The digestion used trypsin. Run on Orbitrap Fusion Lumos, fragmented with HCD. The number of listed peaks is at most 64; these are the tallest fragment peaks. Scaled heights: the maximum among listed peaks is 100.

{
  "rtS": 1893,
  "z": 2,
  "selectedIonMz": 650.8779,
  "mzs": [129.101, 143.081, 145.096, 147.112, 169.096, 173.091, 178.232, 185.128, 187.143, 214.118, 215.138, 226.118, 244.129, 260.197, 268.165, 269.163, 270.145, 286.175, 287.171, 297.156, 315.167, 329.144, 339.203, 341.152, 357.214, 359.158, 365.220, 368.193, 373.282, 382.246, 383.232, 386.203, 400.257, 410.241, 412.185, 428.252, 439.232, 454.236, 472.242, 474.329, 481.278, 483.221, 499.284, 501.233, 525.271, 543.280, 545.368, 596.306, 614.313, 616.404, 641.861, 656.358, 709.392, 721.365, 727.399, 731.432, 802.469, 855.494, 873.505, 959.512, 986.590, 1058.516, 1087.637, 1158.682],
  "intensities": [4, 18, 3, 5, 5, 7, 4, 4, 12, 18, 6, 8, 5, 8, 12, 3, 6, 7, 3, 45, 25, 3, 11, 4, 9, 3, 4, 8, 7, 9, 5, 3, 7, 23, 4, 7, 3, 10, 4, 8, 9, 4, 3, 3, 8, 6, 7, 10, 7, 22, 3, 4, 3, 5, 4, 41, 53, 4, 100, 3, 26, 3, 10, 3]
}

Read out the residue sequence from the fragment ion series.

The 2+ precursor at m/z 650.8779 corresponds to a neutral mass of 1299.741 Da.

y ions read from the C-terminal end; the starting point is water plus a proton (19.018):
y1 147.112: +128.094 = K
y2 260.197: +113.085 = L/I
y3 373.282: +113.085 = L/I
y4 474.329: +101.047 = T
y5 545.368: +71.039 = A
y6 616.404: +71.036 = A
y7 731.432: +115.028 = possibly D
y8 802.469: +71.037 = A
y9 873.505: +71.036 = A
y10 986.590: +113.085 = L/I
y11 1087.637: +101.047 = T
y12 1158.682: +71.045 = A
Remainder from the last y ion to MH+: 142.07 = possibly A + A

From the N-terminus, the b series, with one proton (1.007) as its origin:
b2 143.081: +142.074 = possibly A + A
b3 214.118: +71.037 = A
b4 315.167: +101.049 = T
b5 428.252: +113.085 = L/I
b6 499.284: +71.032 = A

Result: [142.074 Da]ATLAA[115.028 Da]AATLLK, incomplete where a mass is shown. L is written for L/I.

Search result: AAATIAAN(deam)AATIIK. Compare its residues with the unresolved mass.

AA accounts for the 142.074 gap (calc. 142.074).
N(deam) accounts for the 115.028 gap (calc. 115.027).
Total: 1299.740 Da calculated, 1299.741 Da from the precursor.

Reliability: 99%
Assigned peaks: 873.505 = y9, 802.469 = y8, 297.156 = b4-18, 731.432 = y7, 986.590 = y10, 315.167 = b4, 410.241 = b5-18, 616.404 = y6, 143.081 = b2, 214.118 = b3, 268.165 = internal-ATI-18, 187.143 = internal-TI-28, 1087.637 = y11, 357.214 = y7-18^2, 481.278 = b6-18, 474.329 = y4, 226.118 = internal-AAT-18, 260.197 = y2, 286.175 = internal-ATI, 545.368 = y5, 373.282 = y3, 400.257 = a5, 428.252 = b5, 173.091 = internal-AT, 215.138 = internal-TI, 244.129 = internal-AAT, 147.112 = y1, 855.494 = y9-18, 185.128 = internal-IA, 129.101 = y1-18, 287.171 = a4, 499.284 = b6, 1158.682 = y12, 359.158 = internal-N(deam)AAT, 145.096 = internal-AT-28, 329.144 = internal-AAN(deam)A